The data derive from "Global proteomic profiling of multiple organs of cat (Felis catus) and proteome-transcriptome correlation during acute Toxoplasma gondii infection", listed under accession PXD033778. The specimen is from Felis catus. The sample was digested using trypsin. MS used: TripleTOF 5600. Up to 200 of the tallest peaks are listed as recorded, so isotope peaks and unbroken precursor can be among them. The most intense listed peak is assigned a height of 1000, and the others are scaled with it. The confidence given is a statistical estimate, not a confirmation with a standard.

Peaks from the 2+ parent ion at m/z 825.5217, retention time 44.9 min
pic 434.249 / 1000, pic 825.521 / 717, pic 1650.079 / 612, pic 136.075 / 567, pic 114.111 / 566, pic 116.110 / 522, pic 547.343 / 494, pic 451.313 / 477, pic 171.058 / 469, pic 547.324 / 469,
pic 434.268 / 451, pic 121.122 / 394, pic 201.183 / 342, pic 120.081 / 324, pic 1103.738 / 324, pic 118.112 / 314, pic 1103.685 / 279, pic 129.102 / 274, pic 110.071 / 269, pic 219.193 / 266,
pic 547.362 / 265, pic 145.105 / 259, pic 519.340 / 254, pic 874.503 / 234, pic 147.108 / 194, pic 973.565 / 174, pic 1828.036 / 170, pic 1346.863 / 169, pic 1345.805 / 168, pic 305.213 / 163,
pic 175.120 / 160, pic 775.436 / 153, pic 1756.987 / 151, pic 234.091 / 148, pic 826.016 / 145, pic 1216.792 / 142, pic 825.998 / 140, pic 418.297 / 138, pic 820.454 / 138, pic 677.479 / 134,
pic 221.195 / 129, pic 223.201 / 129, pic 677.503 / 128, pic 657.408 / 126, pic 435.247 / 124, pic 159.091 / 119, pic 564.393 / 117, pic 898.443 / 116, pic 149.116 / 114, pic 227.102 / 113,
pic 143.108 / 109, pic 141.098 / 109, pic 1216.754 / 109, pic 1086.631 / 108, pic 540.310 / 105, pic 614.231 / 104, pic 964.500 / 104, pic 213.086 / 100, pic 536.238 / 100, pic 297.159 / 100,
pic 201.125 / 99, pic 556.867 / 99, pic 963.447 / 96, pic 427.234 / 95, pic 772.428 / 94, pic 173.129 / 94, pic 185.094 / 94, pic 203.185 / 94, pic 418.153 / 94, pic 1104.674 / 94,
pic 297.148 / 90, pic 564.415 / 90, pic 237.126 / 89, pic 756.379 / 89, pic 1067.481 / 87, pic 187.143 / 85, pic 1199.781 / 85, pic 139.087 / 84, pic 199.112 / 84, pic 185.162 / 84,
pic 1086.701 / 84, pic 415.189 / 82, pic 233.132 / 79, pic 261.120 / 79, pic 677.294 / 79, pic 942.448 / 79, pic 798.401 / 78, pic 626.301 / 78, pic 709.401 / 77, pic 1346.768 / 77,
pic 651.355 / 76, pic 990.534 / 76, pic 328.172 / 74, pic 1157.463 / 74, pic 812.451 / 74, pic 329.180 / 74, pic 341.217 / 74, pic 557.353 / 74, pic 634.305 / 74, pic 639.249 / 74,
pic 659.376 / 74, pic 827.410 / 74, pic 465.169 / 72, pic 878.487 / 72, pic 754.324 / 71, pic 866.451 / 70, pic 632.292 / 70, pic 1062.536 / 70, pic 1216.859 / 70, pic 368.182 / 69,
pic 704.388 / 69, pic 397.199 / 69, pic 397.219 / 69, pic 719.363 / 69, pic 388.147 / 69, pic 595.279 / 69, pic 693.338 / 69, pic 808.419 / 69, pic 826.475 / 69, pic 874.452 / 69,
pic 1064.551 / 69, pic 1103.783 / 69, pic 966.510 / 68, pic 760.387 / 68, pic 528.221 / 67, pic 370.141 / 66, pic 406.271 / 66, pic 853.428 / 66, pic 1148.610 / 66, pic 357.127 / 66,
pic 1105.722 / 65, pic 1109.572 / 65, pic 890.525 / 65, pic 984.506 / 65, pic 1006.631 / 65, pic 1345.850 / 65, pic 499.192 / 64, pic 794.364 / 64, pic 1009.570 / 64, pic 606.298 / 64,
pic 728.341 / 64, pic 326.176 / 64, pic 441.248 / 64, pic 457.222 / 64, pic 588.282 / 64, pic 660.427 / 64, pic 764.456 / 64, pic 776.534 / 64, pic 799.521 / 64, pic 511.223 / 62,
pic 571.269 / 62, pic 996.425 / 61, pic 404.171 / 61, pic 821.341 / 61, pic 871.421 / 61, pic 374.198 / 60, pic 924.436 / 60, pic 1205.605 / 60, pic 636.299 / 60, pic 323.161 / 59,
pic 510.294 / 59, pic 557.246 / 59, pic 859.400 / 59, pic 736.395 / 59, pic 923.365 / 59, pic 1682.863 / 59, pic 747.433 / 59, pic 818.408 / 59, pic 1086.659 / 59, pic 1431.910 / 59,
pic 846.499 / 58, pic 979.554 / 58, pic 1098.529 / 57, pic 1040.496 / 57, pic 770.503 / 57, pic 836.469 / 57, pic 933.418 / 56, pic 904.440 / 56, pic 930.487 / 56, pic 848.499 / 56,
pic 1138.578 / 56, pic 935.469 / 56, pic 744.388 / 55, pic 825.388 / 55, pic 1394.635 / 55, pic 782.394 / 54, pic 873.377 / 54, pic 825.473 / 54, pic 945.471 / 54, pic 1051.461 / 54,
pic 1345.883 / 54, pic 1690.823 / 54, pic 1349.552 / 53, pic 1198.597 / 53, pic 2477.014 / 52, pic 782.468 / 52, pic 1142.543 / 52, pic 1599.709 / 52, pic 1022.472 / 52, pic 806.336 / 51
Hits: {"(itraq8)-EIPMVVLLK(itraq8)": "99%"}
Modifications: an iTRAQ 8-plex tag on the N-terminus and an iTRAQ 8-plex tag on K9; Molecular formula: C63[13C]14H136N16[15N]2O18S; Theoretical neutral mass: 1649.0411 Da; Error: -7.4 ppm; Matched intensity: 28%; Bond coverage: 7 of 8; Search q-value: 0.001; Protein match: Proteasome assembly chaperone 2 (PSMG2, A0ABI7WAG2); Residues: 198-206; Protein's organism: Felis catus; Precursor neutral mass: 1649.029 Da; Order taken from the database: P3-M4
Fragment annotation: {"451.31": "y1", "564.39": "y2", "677.48": "y3", "1103.74": "y7", "1216.79": "y8", "434.25": "b1", "547.34": "b2", "775.44": "b4", "874.50": "b5", "973.57": "b6", "1086.66": "b7", "1086.70": "y7-NH3", "1199.78": "y8-NH3", "519.34": "a2", "747.43": "a4", "846.50": "a5", "825.52": "parent++", "427.23": "internal-PMVV", "441.25": "internal-IPMV", "305.21": "whole tag", "114.11": "tag reporter", "116.11": "tag reporter", "118.11": "tag reporter", "121.12": "tag reporter", "826.02": "parent++ isotope"}